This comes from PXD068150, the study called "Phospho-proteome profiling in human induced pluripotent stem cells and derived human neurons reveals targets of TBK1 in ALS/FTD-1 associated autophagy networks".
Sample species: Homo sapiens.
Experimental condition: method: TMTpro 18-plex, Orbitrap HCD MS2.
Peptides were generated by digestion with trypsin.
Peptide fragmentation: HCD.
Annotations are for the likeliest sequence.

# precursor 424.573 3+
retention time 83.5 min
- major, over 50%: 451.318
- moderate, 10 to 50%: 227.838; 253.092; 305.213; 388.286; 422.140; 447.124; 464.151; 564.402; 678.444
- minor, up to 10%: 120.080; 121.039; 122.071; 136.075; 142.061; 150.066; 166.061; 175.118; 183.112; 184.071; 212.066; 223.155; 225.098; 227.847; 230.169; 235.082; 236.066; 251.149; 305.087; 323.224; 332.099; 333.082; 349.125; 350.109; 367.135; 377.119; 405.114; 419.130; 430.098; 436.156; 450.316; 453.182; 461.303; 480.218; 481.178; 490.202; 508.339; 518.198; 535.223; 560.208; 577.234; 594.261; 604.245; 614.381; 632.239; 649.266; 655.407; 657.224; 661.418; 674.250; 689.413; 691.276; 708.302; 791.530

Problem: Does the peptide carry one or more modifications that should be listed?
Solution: Yes. The peptide carries the following: acetylation on the N-terminus, oxidation on M1 and a TMTpro tag on K7.

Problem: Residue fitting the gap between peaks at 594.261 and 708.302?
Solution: Gap 114.041: asparagine (N), residue mass 114.043.

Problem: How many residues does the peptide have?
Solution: Peptide length = 7 residues.

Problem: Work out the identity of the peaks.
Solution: 451.318 -> y1, 564.402 -> y2, 678.444 -> y3, 791.530 -> y4, 481.178 -> b3, 594.261 -> b4, 708.302 -> b5, 661.418 -> y3-NH3, 464.151 -> b3-NH3, 577.234 -> b4-NH3, 691.276 -> b5-NH3, 453.182 -> a3, 136.075 -> imm Y, 305.213 -> whole tag

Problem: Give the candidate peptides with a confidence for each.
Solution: [+42.0106]-M[+15.9949]QYLNIK[+304.2071]
Confidence: fairly confident